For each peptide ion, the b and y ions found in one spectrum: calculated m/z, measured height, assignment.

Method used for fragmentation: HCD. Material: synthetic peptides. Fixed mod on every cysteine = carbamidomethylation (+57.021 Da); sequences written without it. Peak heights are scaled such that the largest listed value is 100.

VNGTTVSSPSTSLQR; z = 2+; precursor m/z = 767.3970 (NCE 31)
175.1190	11	y1
214.1186	20	b2
271.1401	10	b3
303.1775	3	y2
372.1878	4	b4
394.7167	1	y7^2+
416.2616	3	y3
473.2354	4	b5
503.2936	2	y4
572.3038	3	b6
604.3413	2	y5
632.3306	1	y12^2+
659.3359	2	b7
691.3734	4	y6
788.4261	64	y7
875.4581	25	y8
962.4902	100	y9
1061.5586	30	y10
1162.6062	28	y11
1263.6539	3	y12
1320.6754	12	y13

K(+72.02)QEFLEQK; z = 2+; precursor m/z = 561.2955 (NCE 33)
147.1128	32	y1
275.1714	37	y2
329.1819	61	b2
404.2140	23	y3
424.2134	1	b6^2+
458.2245	35	b3
461.2375	1	y7^2+
488.2427	1	b7^2+
517.2980	26	y4
605.2930	16	b4
664.3665	37	y5
718.3770	10	b5
793.4091	100	y6
847.4196	5	b6
921.4677	36	y7
975.4782	2	b7

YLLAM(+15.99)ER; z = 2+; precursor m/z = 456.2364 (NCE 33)
175.1190	28	y1
277.1547	34	b2
304.1616	4	y2
318.1627	2	y5^2+
451.1969	11	y3
522.2341	55	y4
635.3181	100	y5
748.4022	19	y6

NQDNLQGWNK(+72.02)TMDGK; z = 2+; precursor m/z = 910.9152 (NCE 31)
147.1128	20	y1
204.1343	59	y2
243.1088	83	b2
319.1612	56	y3
358.1357	46	b3
433.2078	3	y7^2+
450.2017	45	y4
472.1786	42	b4
551.2494	77	y5
585.2627	47	b5
618.7875	3	y10^2+
675.3295	1	y11^2+
686.3180	6	b11^2+
713.3213	6	b6
732.3510	1	y12^2+
751.3655	36	y6
770.3428	6	b7
809.3517	1	b13^2+
837.8625	1	b14^2+
865.4084	57	y7
956.4221	2	b8
1051.4877	21	y8
1070.4650	1	b9
1108.5092	100	y9
1236.5677	39	y10
1270.5811	1	b10
1349.6519	17	y11
1371.6288	1	b11
1463.6947	13	y12
1578.7217	17	y13

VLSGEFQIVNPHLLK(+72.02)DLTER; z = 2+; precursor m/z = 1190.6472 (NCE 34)
175.1190	41	y1
213.1598	14	b2
300.1918	11	b3
405.2092	13	y3
486.2558	11	b5
518.2933	43	y4
633.3203	33	y5
633.3243	33	b6
761.3828	31	b7
833.4363	23	y6
874.4669	9	b8
874.4887	9	y14^2+
946.5204	28	y7
1059.6045	24	y8
1196.6633	9	y9
1293.7162	100	y10
1407.7590	52	y11
1506.8275	31	y12
1619.9115	11	y13

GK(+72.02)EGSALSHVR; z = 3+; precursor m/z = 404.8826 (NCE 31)
175.1190	36	y1
206.1268	7	y3^2+
249.6428	11	y4^2+
258.1448	44	b2
274.1874	18	y2
306.1848	21	y5^2+
341.7034	14	y6^2+
385.2194	17	y7^2+
387.1874	16	b3
401.7007	1	b8^2+
411.2463	29	y3
413.7301	30	y8^2+
444.2089	1	b4
478.2514	28	y9^2+
498.2783	100	y4
531.2409	1	b5
578.3094	1	y10^2+
602.2780	2	b6
611.3624	36	y5
682.3995	13	y6
769.4315	5	y7
826.4530	4	y8

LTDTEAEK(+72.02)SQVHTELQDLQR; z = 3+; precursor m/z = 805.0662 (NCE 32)
175.1190	52	y1
215.1390	71	b2
303.1775	7	y2
330.1660	40	b3
416.2616	43	y3
431.2137	34	b4
524.2457	3	b9^2+
531.2885	20	y4
560.2562	7	b5
570.2938	8	y9^2+
588.2750	5	b10^2+
619.8280	6	y10^2+
631.2933	10	b6
659.3471	27	y5
727.3734	25	y12^2+
756.8625	9	b13^2+
760.3359	4	b7
772.4312	24	y6
827.4314	34	y13^2+
891.9527	55	y14^2+
901.4738	22	y7
927.4713	100	y15^2+
960.4520	1	b8
991.9926	45	y16^2+
999.4686	3	b17^2+
1002.5214	48	y8
1042.5164	15	y17^2+
1100.0298	97	y18^2+
1139.5803	83	y9
1150.5537	18	y19^2+
1238.6488	34	y10
1366.7074	7	y11
1453.7394	14	y12
1653.8555	2	y13

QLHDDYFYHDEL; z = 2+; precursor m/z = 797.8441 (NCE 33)
132.1019	4	y1
242.1499	11	b2
376.1714	4	y3
379.2088	28	b3
494.2358	5	b4
513.2303	100	y4
609.2627	5	b5
667.7755	7	b10^2+
676.2937	37	y5
677.2728	43	y10^2+
732.2968	11	b11^2+
772.3260	11	b6
823.3621	12	y6
919.3945	21	b7
986.4254	18	y7
1082.4578	19	b8
1101.4524	14	y8
1216.4794	26	y9
1353.5382	34	y10

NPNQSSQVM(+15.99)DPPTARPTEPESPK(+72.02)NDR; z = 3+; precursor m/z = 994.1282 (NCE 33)
175.1190	33	y1
212.1030	6	b2
326.1459	3	b3
932.4634	100	y16^2+
1014.4850	20	y8
1341.6281	4	y11